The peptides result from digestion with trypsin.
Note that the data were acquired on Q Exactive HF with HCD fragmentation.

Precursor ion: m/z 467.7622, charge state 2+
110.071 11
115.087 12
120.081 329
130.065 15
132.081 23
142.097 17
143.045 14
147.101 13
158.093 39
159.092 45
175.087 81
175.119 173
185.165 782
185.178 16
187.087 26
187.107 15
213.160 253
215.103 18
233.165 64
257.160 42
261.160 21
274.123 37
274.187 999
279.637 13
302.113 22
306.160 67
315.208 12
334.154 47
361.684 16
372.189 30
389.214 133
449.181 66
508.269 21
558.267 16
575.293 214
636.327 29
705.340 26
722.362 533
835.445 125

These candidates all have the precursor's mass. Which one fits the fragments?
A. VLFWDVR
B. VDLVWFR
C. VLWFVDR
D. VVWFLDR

Select A (VLFWDVR). Matching the b and y ions to the spectrum gives 8 for A, 4 for B, 6 for C and 2 for D.

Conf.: firm, 99%
Peak identities:
274.187	y2
185.165	a2
722.362	y5
120.081	Imm-F
213.160	b2
575.293	y4
175.119	y1
389.214	y3
835.445	y6
306.160	FW-CO internal
449.181	FWD internal
233.165	LF-CO internal
334.154	FW internal
159.092	Imm-W
257.160	y2-NH3
158.093	y1-NH3
372.189	y3-NH3
705.340	y5-NH3
302.113	WD internal
261.160	LF internal
215.103	DV internal
558.267	y4-NH3
361.684	y5^2
187.107	DV-CO internal
279.637	y4-NH3^2